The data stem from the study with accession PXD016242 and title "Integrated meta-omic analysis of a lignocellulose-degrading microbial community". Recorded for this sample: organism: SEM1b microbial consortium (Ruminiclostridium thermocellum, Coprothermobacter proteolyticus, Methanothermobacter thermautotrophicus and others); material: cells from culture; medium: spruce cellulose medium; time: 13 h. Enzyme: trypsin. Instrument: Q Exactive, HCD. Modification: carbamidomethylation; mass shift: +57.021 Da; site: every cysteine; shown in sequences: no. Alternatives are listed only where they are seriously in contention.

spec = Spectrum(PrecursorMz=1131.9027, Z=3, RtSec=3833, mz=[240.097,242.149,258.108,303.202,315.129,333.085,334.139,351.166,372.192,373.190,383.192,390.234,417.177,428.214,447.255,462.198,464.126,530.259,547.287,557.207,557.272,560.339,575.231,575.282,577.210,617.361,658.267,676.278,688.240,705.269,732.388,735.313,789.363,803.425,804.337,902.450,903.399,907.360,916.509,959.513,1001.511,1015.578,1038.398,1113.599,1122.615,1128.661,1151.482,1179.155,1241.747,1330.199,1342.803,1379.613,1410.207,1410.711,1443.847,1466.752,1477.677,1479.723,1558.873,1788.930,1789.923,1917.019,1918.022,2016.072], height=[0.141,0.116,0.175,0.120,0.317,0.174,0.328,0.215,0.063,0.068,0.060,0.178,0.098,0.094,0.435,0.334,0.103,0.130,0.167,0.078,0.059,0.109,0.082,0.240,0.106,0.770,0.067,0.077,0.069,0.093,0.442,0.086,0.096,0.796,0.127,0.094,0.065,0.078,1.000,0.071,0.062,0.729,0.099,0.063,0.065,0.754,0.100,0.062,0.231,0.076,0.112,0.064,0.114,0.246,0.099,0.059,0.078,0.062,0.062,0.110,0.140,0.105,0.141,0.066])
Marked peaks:
303.202	y3
390.234	y4
447.255	y5
560.339	y6
617.361	y7
732.388	y8
803.425	y9
916.509	y10
1015.578	y11
1128.661	y12
1241.747	y13
1342.803	y14
1443.847	y15
1558.873	y16
1788.930	y18
1917.019	y19
2016.072	y20
1330.199	y26++
1410.207	y27++
1466.752	y28++
334.139	b3
462.198	b4
575.282	b5
735.313	b6
907.360	b8
1038.398	b9
1151.482	b10
1477.677	b13
1113.599	y22-NH3++
557.272	b5-H2O
547.287	a5
240.097	int. EQ-H2O
242.149	int. QL
258.108	int. EQ
315.129	int. GEQ
333.085	int. CGD
373.190	int. MIQ
417.177	int. GDMI
428.214	int. GEQL
464.126	int. CGDM
1410.711	y27++ 13C
1789.923	y18 13C
1918.022	y19 13C
First choice: FGEQLCGDMIQVVKDDDTTILVLADGLGSGVK
How sure: 99%
Other contenders: none
Elemental formula: C146H241N37O51S2
Theoretical neutral mass: 3392.6844 Da
Error: +0.6 ppm
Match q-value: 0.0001
Taxon: Acetivibrio thermocellus
Precursor neutral mass: 3392.686 Da
Residues whose order the peaks leave open: F1-E3, G7-D8, Q11-V12, G30-K32